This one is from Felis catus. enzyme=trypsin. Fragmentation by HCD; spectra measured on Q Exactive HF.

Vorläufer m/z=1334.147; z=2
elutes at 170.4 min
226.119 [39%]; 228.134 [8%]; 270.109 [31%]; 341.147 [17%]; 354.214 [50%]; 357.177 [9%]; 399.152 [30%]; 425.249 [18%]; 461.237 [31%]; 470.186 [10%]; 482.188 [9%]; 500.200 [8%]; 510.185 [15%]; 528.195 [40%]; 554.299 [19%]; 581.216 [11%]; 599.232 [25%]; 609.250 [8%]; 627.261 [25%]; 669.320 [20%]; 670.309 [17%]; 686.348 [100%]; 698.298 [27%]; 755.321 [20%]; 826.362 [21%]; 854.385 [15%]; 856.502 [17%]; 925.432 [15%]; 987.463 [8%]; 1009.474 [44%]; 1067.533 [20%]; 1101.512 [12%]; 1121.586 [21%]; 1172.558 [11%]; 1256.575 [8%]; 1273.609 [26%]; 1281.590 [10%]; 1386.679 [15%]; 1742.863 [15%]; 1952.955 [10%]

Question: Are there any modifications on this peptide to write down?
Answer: No modifications to list.

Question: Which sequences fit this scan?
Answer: APGDEEVQVENLITANATEPQKAEN
Conf.: confident, 99%

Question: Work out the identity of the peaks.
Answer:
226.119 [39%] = b3; 228.134 [8%] = internal-VQ; 270.109 [31%] = internal-PGD; 341.147 [17%] = b4; 354.214 [50%] = internal-PQK; 357.177 [9%] = internal-EVQ; 399.152 [30%] = internal-PGDE; 425.249 [18%] = internal-PQKA; 461.237 [31%] = y4; 470.186 [10%] = b5; 482.188 [9%] = ?; 500.200 [8%] = ?; 510.185 [15%] = ?; 528.195 [40%] = internal-PGDEE; 554.299 [19%] = internal-PQKAE; 581.216 [11%] = b6-H2O; 599.232 [25%] = b6; 609.250 [8%] = ?; 627.261 [25%] = internal-PGDEEV; 669.320 [20%] = y6-NH3; 670.309 [17%] = a7; 686.348 [100%] = y6; 698.298 [27%] = b7; 755.321 [20%] = ?; 826.362 [21%] = b8; 854.385 [15%] = ?; 856.502 [17%] = ?; 925.432 [15%] = b9; 987.463 [8%] = y9; 1009.474 [44%] = ?; 1067.533 [20%] = ?; 1101.512 [12%] = y10; 1121.586 [21%] = ?; 1172.558 [11%] = y11; 1256.575 [8%] = y12-NH3; 1273.609 [26%] = y12; 1281.590 [10%] = b12; 1386.679 [15%] = y13; 1742.863 [15%] = y16; 1952.955 [10%] = y18-NH3

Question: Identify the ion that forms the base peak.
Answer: m/z 686.348 = y6; the last 6 residues (PQKAEN), charge 1+.

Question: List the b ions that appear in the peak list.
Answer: b3, b4, b5, b6, b7, b8, b9 and b12.

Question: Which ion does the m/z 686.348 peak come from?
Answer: m/z 686.348 is y6: the last 6 residues (PQKAEN), charge 1+.

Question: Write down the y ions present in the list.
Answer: y4, y6, y9, y10, y11, y12, y13 and y16.